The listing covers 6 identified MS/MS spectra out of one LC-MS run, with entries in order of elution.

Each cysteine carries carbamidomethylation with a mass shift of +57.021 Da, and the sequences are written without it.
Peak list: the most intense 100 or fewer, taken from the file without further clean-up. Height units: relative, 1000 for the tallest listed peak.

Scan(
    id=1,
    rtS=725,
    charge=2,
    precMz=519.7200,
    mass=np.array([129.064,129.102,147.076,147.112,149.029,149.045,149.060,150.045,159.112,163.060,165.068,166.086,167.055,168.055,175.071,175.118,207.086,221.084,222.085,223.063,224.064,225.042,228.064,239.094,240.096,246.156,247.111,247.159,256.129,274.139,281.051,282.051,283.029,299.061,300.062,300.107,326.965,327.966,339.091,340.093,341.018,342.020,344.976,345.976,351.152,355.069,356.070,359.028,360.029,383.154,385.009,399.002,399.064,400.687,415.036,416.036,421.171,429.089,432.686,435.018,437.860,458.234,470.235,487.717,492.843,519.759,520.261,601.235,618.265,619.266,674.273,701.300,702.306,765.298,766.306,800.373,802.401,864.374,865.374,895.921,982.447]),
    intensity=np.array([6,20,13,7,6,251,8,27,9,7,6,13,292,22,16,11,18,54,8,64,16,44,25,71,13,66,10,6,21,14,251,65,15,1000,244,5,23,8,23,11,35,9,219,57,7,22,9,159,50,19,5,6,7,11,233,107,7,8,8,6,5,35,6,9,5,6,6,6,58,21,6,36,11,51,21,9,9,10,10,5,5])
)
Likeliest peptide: SSVM(ox)CPDAR (very likely, 90%)
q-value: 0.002
Protein match: Progranulin (GRN, P28799)
Position in protein: 204-212
Protein's organism: Homo sapiens
Fragment assignments: 175.118: y1; 246.156: y2; 458.234: y4; 618.265: y5; 765.298: y6; 383.154: y6²⁺; 864.374: y7; 432.686: y7²⁺; 175.071: b2; 274.139: b3; 421.171: b4; 601.235: y5-NH3; 701.300: y6-CH4SO; 351.152: y6-CH4SO²⁺; 800.373: y7-CH4SO; 400.687: y7-CH4SO²⁺; 256.129: b3-H2O; 147.076: a2; 487.717: precursor-CH4SO²⁺; 247.159: y2 iso1; 619.266: y5 iso1; 702.306: y6-CH4SO iso1; 766.306: y6 iso1; 865.374: y7 iso1

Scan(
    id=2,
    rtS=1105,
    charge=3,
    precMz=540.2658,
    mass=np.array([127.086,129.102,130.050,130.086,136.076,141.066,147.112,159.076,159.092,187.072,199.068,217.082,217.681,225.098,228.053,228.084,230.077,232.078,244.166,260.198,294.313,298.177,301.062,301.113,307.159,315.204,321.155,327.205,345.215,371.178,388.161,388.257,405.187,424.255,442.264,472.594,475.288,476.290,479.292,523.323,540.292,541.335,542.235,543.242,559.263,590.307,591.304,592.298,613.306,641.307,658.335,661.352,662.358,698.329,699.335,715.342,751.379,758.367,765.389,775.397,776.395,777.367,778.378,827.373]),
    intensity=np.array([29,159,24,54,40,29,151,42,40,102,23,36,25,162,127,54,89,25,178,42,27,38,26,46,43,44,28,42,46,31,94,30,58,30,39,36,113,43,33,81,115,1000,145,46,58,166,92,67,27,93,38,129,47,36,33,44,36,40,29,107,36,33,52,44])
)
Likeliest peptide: SHYK(carb)VGENADSQIK (very likely, 90%)
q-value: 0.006
Protein match: Histone H1.0 (H1-0, P07305)
Position in protein: 56-69
Protein's organism: Homo sapiens
Fragment assignments: 147.112: y1; 260.198: y2; 388.257: y3; 475.288: y4; 590.307: y5; 661.352: y6; 775.397: y7; 225.098: b2; 388.161: b3; 559.263: b4; 658.335: b5; 715.342: b6; 129.102: y1-H2O; 130.086: y1-NH3; 758.367: y7-NH3; 542.235: b4-NH3; 641.307: b5-NH3; 321.155: b5-NH3²⁺; 698.329: b6-NH3; 827.373: b7-NH3; 159.076: GE-CO internal; 187.072: GE internal; 301.113: GEN internal; 136.076: imm Y; 476.290: y4 iso1; 543.242: b4-NH3 iso1; 662.358: y6 iso1; 699.335: b6-NH3 iso1; 776.395: y7 iso1

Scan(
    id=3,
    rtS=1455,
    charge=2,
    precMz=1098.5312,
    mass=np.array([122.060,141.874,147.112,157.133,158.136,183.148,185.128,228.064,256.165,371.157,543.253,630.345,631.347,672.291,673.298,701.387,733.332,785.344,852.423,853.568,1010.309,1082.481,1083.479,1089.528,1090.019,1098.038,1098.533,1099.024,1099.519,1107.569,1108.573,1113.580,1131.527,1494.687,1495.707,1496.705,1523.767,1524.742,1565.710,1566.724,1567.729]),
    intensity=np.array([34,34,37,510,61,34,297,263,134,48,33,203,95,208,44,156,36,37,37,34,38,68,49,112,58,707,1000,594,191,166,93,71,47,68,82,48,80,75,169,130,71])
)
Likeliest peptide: RQEEEPPTDNQGIAPSGEIK at M+1 (very likely, 90%)
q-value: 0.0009
Protein match: P antigen family member 5 (PAGE5, Q96GU1)
Position in protein: 56-75
Protein's organism: Homo sapiens
Fragment assignments: 147.112: y1; 630.345: y6; 701.387: y7; 1113.580: y11; 1523.767: y15; 543.253: b4; 672.291: b5; 1082.481: b9; 1494.687: b13; 1565.710: b14; 1089.528: precursor-NH3²⁺; 371.157: PSGE internal; 631.347: y6 iso1; 673.298: b5 iso1; 1083.479: b9 iso1; 1566.724: b14 iso1; 1567.729: b14 iso2

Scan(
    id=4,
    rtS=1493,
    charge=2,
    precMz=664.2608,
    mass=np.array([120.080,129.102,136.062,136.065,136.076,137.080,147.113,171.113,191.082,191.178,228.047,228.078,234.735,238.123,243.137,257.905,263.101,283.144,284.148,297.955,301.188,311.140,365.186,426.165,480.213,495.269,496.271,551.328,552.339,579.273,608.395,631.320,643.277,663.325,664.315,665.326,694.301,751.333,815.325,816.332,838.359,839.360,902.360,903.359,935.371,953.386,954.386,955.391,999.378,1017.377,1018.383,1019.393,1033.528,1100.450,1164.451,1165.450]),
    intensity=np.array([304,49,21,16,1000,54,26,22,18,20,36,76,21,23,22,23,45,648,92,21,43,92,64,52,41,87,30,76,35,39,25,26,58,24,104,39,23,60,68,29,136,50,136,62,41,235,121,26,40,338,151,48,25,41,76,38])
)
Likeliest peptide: YFDSGDYN(deam)M(ox)AK (near certain, 99%)
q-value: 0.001
Fragment assignments: 147.113: y1; 365.186: y3; 480.213: y4; 643.277: y5; 815.325: y7; 902.360: y8; 1017.377: y9; 1164.451: y10; 311.140: b2; 426.165: b3; 129.102: y1-H2O; 301.188: y3-CH4SO; 694.301: y6-CH4SO; 838.359: y8-CH4SO; 953.386: y9-CH4SO; 999.378: y9-H2O; 1100.450: y10-CH4SO; 283.144: a2; 263.101: FD internal; 120.080: imm F; 136.076: imm Y; 137.080: imm Y iso1; 284.148: a2 iso1; 816.332: y7 iso1; 839.360: y8-CH4SO iso1; 903.359: y8 iso1; 954.386: y9-CH4SO iso1; 955.391: y9-CH4SO iso2; 1018.383: y9 iso1; 1019.393: y9 iso2; 1165.450: y10 iso1

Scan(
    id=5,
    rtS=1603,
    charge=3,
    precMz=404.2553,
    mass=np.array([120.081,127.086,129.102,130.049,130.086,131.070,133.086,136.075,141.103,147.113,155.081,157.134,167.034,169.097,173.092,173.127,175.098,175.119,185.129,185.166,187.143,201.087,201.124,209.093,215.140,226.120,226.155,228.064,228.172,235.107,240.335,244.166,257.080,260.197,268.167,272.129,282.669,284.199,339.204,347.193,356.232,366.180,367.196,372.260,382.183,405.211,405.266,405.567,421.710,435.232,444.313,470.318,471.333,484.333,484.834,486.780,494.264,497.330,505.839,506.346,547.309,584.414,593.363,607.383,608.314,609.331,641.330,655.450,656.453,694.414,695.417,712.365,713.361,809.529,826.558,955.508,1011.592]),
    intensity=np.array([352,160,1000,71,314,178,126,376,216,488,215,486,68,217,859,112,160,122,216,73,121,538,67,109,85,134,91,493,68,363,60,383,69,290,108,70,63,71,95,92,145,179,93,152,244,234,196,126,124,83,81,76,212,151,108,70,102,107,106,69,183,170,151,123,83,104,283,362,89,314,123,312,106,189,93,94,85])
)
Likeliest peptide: AEAIK(carb)ALVKPK (very likely, 90%)
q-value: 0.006
Protein match: Large ribosomal subunit protein eL29 (RPL29, P47914)
Position in protein: 69-79
Protein's organism: Homo sapiens
Fragment assignments: 147.113: y1; 244.166: y2; 372.260: y3; 471.333: y4; 584.414: y5; 655.450: y6; 826.558: y7; 470.318: y8²⁺; 505.839: y9²⁺; 201.087: b2; 129.102: y1-H2O; 130.086: y1-NH3; 226.155: y2-H2O; 284.199: y5-NH3²⁺; 809.529: y7-NH3; 497.330: y9-NH3²⁺; 367.196: b4-H2O; 609.331: b6-H2O; 173.092: a2; 356.232: AIK(carb) internal; 656.453: y6 iso1

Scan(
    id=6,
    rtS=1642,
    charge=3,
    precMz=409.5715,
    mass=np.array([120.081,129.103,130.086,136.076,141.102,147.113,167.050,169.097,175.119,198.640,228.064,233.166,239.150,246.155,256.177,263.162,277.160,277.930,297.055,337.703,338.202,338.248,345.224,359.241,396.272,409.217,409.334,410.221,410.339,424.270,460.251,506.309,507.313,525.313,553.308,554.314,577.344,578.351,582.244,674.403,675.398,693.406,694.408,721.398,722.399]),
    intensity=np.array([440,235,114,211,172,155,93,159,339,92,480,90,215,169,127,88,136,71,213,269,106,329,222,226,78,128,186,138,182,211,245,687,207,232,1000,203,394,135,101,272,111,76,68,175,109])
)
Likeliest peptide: VRPAEPAFLAR (near certain, 99%)
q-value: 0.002
Protein match: Uncharacterized protein KIAA1143 (KIAA1143, Q96AT1)
Position in protein: 10-20
Protein's organism: Homo sapiens
Fragment assignments: 175.119: y1; 246.155: y2; 359.241: y3; 506.309: y4; 577.344: y5; 674.403: y6; 337.703: y6²⁺; 256.177: b2; 424.270: b4; 553.308: b5; 277.160: b5²⁺; 721.398: b7; 239.150: b2-NH3; 120.081: b2-NH3²⁺; 396.272: a4; 525.313: a5; 693.406: a7; 141.102: PA-CO internal; 169.097: PA internal; 338.202: y6²⁺ iso1; 507.313: y4 iso1; 554.314: b5 iso1; 578.351: y5 iso1; 694.408: a7 iso1; 722.399: b7 iso1

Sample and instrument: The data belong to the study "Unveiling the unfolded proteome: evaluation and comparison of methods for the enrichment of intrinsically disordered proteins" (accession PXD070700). Organism of origin: Homo sapiens. Recorded for this sample: strain: MDA-MB-231; material: cells; health: breast adenocarcinoma; medium: DMEM with 10% fetal bovine serum; extract: perchloric acid extraction (5%). Protease used: trypsin. Which instrument and fragmentation? Orbitrap Exploris 240 and HCD.